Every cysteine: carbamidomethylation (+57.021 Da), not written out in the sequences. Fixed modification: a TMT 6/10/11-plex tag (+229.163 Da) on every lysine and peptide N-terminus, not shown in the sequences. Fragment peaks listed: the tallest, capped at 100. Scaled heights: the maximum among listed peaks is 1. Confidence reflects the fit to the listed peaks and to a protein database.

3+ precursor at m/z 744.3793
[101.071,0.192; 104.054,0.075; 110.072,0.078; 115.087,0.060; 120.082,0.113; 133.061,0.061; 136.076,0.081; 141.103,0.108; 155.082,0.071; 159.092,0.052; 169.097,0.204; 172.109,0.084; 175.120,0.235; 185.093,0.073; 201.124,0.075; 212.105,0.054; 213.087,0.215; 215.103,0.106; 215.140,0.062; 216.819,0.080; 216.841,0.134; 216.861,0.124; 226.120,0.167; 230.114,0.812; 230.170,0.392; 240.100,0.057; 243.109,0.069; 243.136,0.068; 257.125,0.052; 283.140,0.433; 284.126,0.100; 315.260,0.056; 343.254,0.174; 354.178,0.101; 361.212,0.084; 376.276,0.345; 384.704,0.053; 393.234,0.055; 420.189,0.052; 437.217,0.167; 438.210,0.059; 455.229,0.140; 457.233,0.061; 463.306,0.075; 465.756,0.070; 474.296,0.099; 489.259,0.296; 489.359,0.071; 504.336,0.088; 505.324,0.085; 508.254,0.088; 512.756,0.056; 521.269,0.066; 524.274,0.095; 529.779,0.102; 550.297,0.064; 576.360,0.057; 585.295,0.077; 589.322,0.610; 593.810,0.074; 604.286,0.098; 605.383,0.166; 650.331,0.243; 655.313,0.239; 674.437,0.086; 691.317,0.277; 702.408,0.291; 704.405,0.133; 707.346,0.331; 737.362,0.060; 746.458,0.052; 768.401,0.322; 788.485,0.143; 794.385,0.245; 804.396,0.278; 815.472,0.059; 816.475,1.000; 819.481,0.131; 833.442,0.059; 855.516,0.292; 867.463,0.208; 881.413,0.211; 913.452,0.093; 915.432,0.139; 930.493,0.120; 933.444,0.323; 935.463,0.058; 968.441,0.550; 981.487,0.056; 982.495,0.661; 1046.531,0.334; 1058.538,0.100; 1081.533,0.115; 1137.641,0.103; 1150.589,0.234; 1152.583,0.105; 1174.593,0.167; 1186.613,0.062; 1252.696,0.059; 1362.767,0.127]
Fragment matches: 982.495 b6+, 968.441 y10+, 283.140 internal GPAG, 230.170 tag ion, 707.346 y7+, 768.401 b4+, 794.385 y8+, 650.331 y6+, 655.313 b3+, 175.120 y1+, 1150.589 b8+, 881.413 y9+, 867.463 b5+, 226.120 internal GPA, 1081.533 y11+, 1152.583 y12+, 354.178 y7++, 284.126 internal DPA, 524.274 b2+, 136.076 imm(Y), 104.054 imm(M), 393.234 b1+
Peptide matches:
* YMMIVDPAISSSGPAGSYR | 90%
Chemical formula: C95[13C]4H156N23[15N]O30S2; Explained intensity: 32%; Bonds covered: 14 of 18; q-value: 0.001; Protein match: Lysosomal alpha-glucosidase (Gaa, Q6P7A9); Residues: 438-456; Stretches of unproven order: P14-Y18

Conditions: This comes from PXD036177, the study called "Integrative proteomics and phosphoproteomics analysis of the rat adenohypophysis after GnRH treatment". The sample was obtained from Rattus norvegicus. The sample: material: adenohypophysis; multiplexed conditions: negative control and GnRH (gonadorelin) treated. Proteins were proteolysed with trypsin. Spectra were acquired by HCD fragmentation; the instrument was Q Exactive HF.